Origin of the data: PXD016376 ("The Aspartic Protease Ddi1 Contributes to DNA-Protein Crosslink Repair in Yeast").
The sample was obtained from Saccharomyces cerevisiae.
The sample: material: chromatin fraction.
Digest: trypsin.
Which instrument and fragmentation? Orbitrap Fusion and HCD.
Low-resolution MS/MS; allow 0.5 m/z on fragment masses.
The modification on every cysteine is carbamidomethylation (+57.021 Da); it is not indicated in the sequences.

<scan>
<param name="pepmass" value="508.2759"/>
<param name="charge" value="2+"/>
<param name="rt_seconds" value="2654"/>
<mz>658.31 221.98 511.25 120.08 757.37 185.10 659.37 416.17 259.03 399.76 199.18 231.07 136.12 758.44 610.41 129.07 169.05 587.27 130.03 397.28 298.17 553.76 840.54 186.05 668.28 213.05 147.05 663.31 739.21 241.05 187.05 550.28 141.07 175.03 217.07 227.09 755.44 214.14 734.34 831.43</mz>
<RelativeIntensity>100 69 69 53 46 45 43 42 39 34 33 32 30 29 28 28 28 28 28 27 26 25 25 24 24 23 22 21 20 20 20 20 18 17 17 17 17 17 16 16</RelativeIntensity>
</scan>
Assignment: EEVFNVIR[+10.0083] (prob. 0.99)
Modifications: a heavy SILAC label on R8
Molecular formula: C39[13C]6H72N8[15N]4O14
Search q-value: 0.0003
Protein: Stress response protein NST1 (NST1, P53935)
Precursor neutral mass: 1014.537 Da
Order not fixed by the main ion series: none
Ion assignments:
  120.08 immonium F
  185.10 y1
  231.07 a2
  241.05 b2-18
  259.03 b2
  298.17 y2
  397.28 y3
  511.25 y4
  658.31 y5
  659.37 y5 M+1
  757.37 y6
  758.44 y6 M+1
  831.43 b7